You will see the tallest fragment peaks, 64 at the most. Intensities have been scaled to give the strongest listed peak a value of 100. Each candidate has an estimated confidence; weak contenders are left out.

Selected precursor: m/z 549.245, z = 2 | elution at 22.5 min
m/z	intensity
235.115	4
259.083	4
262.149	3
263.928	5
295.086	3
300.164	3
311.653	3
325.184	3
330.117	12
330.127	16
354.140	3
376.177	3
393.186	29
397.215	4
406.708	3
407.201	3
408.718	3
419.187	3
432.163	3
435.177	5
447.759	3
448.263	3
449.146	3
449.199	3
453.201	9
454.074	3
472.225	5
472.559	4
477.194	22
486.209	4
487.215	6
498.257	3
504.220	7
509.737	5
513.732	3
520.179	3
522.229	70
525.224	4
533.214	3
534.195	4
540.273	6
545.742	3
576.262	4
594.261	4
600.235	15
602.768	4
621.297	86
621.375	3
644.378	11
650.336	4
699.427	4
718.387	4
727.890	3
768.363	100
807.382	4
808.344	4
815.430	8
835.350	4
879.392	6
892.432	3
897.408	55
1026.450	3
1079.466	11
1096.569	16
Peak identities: 262.15 = y2; 330.13 = b3; 376.18 = y6-NH3(2+); 393.19 = y3; 449.20 = a4; 477.19 = b4; 504.22 = y4-H2O; 513.73 = y8(2+); 522.23 = y4; 576.26 = b5; 621.30 = y5; 768.36 = y6; 879.39 = y7-H2O; 897.41 = y7; 1026.45 = y8
Plausible peptides:
  AEEFVEMSR, 0.99
Elemental formula: C46H72N12O17S | Calculated monoisotopic mass: 1096.4859 Da | Explained intensity: 63% | Cleavages seen: 7 of 8

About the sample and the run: Proteolysis was carried out with trypsin.